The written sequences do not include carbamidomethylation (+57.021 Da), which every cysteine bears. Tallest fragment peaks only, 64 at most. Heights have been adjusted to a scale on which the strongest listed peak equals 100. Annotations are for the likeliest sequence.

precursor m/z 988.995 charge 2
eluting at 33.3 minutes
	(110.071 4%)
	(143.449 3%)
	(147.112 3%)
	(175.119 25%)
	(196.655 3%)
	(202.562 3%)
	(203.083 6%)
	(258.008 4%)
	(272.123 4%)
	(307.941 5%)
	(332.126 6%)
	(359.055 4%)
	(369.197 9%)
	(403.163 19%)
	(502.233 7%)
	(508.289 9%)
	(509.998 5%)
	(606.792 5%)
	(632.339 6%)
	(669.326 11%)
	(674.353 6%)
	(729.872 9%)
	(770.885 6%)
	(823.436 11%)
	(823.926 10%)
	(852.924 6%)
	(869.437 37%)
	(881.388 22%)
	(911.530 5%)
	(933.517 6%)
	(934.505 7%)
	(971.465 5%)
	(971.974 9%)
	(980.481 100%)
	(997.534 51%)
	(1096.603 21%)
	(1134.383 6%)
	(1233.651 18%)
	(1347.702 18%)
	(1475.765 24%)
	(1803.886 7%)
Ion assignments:
175.119: y1 +R
369.197: y3 +GH
669.326: y5 +NW
869.437: y7 +SL
997.534: y8 +K
1096.603: y9 +V
1233.651: y10 +H
1347.702: y11 +N
674.353: y11++
1475.765: y12 +Q
823.436: y14++ +AV
203.083: b2 +MA
332.126: b3 +E
403.163: b4 +A
502.233: b5 +V
881.388: b8 +QNH
729.872: y12-NH3++
272.123: AEA internal
110.071: immonium H
Proposed sequence: MAEAVQNHVKSLNWGHR - 0.99
Chemical formula: C85H133N29O24S | Calculated mass: 1975.9799 Da | Bonds covered: 12 of 16 | From protein: Thioredoxin reductase 2, mitochondrial (TXNRD2, Q9NNW7) | Protein positions: 128-144 | Order not shown by the fragments: M1-A2, S11-L12, N13-W14, G15-H16

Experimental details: This one is from Homo sapiens. The peptides come from proteins digested with trypsin. Tandem mass spectra were obtained by HCD.